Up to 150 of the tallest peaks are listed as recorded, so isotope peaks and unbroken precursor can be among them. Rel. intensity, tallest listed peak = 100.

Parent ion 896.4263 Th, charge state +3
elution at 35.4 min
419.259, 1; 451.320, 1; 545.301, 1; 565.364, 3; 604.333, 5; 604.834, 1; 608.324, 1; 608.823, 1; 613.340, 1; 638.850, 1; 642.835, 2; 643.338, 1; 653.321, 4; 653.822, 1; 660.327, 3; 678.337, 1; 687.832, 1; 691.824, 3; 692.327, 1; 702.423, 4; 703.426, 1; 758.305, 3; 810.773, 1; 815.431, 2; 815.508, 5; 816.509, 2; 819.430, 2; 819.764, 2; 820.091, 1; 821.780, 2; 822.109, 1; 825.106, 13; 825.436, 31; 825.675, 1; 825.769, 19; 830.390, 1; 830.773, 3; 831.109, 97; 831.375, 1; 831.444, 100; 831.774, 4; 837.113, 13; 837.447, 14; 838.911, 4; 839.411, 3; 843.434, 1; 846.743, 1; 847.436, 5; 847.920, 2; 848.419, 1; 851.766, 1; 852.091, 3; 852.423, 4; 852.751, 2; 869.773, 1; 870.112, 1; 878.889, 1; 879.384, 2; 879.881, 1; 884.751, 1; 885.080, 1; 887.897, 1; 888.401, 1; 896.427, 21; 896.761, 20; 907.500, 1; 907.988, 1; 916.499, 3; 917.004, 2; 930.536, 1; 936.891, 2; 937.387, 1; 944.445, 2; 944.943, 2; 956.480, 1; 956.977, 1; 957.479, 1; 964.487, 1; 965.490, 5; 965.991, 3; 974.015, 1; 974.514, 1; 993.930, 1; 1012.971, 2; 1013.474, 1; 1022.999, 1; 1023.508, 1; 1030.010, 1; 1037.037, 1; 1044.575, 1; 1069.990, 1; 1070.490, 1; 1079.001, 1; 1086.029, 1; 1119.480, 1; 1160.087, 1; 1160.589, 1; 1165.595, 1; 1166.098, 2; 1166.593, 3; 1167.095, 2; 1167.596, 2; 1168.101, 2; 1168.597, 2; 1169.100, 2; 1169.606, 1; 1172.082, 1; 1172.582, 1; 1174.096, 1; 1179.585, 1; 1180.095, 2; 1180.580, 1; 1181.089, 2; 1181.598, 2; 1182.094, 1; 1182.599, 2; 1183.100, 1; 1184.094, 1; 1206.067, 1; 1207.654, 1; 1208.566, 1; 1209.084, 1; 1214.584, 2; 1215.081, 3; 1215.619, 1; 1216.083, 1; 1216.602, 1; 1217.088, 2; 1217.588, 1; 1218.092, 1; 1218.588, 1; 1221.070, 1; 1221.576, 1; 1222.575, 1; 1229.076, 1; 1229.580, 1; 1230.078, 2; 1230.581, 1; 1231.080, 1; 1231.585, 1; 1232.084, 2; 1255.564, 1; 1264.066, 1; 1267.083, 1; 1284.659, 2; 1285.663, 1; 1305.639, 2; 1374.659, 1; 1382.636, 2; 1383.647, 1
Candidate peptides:
1) (tmtpro)-NGS(ph)DK(tmtpro)DS(ph)GNNDIHNK(tmtpro) | almost certain
Molecular formula: C86[13C]21H176N26[15N]6O43P2
Calculated mass: 2686.2571 Da
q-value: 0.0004
Protein match: carnosine N-methyltransferase (PF3D7_0309300, O77329)
Residues: 321-335
Species: Plasmodium falciparum
Observed mass: 2686.257 Da
Fragment ions: b1 (419.26); y1 (451.32); b3-H3PO4 (545.30); y2 (565.36); b6-H3PO4²⁺ (604.33); b6-H3PO4²⁺+i (604.83); y8²⁺ (608.32); y8²⁺+i (608.82); y9-H3PO4²⁺ (642.84); y9-H3PO4²⁺+i (643.34); b6²⁺ (653.32); b6²⁺+i (653.82); b4-H3PO4 (660.33); b7-H3PO4²⁺ (687.83); y9²⁺ (691.82); y9²⁺+i (692.33); y3 (702.42); y3+i (703.43); b4 (758.31); y4 (815.51); y4+i (816.51); b10-H3PO4²⁺ (830.39); b11-H3PO4²⁺ (887.90); b11-H3PO4²⁺+i (888.40); p³⁺ (896.43); p³⁺+i (896.76); y11-H3PO4²⁺ (916.50); y11-H3PO4²⁺+i (917.00); y5 (930.54); b11²⁺ (936.89); b11²⁺+i (937.39); b12-H3PO4²⁺ (944.45); b12-H3PO4²⁺+i (944.94); y11-H2O²⁺ (956.48); y11-H2O²⁺+i (956.98); y11-H2O²⁺+2i (957.48); y11²⁺ (965.49); y11²⁺+i (965.99); y12-H3PO4²⁺ (974.02); y12-H3PO4²⁺+i (974.51); b13-H3PO4²⁺ (1012.97); b13-H3PO4²⁺+i (1013.47); y12²⁺ (1023.00); y12²⁺+i (1023.51); y6 (1044.58); b14-H3PO4²⁺ (1069.99); b14-H3PO4²⁺+i (1070.49); y14-H3PO4²⁺ (1086.03); b6-H3PO4 (1207.65); y9-H3PO4 (1284.66); y9-H3PO4+i (1285.66); b6 (1305.64); b7-H3PO4 (1374.66); y9 (1382.64); y9+i (1383.65)

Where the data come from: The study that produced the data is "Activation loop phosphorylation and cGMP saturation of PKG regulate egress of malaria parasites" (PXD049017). Taxon: Plasmodium falciparum 3D7. Sample details: strain: 3D7; material: schizonts; treatment: compound 2 for 2 h then washout for 15 min; extract: phosphopeptides (SMOAC TiO2 and Fe-NTA), high pH reversed-phase fraction; tmt mix: PKG-GFP control, pkg T695A and pkg T695E lines (rapamycin treated), 3 biological x 2 technical replicates; fraction: 4. Protease for the digest: trypsin. Which instrument and fragmentation? Orbitrap Eclipse and CID.